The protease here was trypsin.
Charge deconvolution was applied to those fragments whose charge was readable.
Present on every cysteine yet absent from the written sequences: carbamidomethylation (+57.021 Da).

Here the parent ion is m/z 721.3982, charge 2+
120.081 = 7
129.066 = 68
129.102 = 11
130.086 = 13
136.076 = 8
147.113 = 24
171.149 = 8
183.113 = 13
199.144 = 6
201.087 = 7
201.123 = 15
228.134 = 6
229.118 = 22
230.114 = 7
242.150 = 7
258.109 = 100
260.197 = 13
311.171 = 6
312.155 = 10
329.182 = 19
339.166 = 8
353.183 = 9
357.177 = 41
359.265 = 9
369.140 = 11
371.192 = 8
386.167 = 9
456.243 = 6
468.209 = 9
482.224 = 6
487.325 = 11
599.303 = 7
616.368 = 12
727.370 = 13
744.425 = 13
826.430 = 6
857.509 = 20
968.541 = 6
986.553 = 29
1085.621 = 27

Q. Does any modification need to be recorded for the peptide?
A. Negative.

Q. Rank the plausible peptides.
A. GAEVVELQEQVIK, confident

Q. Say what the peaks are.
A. 129.066 [b2+], 129.102 [y1-H2O+], 130.086 [y1-NH3+], 147.113 [y1+], 171.149 [int VV-CO], 199.144 [int VV], 201.087 [int AE], 201.123 [int EV-CO], 228.134 [int QV], 229.118 [int EV], 230.114 [a3+], 242.150 [int LQ], 258.109 [b3+], 260.197 [y2+], 329.182 [a4+], 339.166 [b4-H2O+], 353.183 [int ELQ-H2O], 357.177 [b4+], 359.265 [y3+], 371.192 [int ELQ], 386.167 [int QEQ], 456.243 [b5+], 487.325 [y4+], 616.368 [y5+], 744.425 [y6+], 826.430 [b8+], 857.509 [y7+], 968.541 [y8-H2O+], 986.553 [y8+], 1085.621 [y9+]

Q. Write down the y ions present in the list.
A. y1, y2, y3, y4, y5, y6, y7, y8 and y9.

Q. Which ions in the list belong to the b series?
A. b2, b3, b4, b5 and b8.

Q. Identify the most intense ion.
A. You are looking at b3+ at m/z 258.109, which corresponds to the first 3 residues (GAE), charge 1+.

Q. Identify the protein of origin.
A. SFRICE_005175 (SFRICE_005175, A0A2H1WQT2, Spodoptera frugiperda), residues 576 to 588; number of other genes with the same peptide: 1.